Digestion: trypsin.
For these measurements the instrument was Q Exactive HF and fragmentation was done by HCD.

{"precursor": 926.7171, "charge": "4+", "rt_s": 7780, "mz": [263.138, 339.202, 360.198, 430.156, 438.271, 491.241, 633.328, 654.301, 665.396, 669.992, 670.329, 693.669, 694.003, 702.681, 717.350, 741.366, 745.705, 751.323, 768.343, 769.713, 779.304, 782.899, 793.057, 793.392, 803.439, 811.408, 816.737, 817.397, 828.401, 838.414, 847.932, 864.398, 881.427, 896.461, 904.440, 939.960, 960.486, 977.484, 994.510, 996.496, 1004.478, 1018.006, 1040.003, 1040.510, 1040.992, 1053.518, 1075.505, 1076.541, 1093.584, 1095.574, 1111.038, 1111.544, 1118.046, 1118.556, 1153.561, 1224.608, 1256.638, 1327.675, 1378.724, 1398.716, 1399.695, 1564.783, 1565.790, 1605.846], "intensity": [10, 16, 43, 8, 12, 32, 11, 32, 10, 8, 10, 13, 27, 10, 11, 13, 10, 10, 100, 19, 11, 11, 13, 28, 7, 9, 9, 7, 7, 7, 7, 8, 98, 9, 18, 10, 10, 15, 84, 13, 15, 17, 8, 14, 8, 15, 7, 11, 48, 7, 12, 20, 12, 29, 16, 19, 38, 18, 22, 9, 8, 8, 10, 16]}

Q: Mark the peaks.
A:
360.198: y3 +GQR
491.241: y4 +M
654.301: y5 +Y
768.343: y6 +N
881.427: y7 +L
994.510: y8 +L
1093.584: y9 +V
1256.638: y10 +Y
1327.675: y11 +A
1398.716: y12 +A
438.271: b5
665.396: b7 +QV
1605.846: b15
803.439: b15^2
896.461: b17^2 +GE
960.486: b19^2 +GA
1018.006: b20^2 +D
1053.518: b21^2 +A
1118.046: b22^2 +E
1153.561: b23^2 +A
1224.608: b25^2 +AA
751.323: y6-17
864.398: y7-17
977.484: y8-17
1076.541: y9-17
1040.992: y20-18^2
263.138: int. YV
339.202: int. PIQ
1118.556: b22^2 isotope

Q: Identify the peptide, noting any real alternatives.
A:
- AGVPIQVIDYVEHAIGEGADAEAAAYVLLNYMGQR	confident

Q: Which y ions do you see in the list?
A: y3, y4, y5, y6, y7, y8, y9, y10, y11 and y12.

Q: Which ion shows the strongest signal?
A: Ion y6 is the peak at m/z 768.343: the last 6 residues (NYMGQR), charge 1+.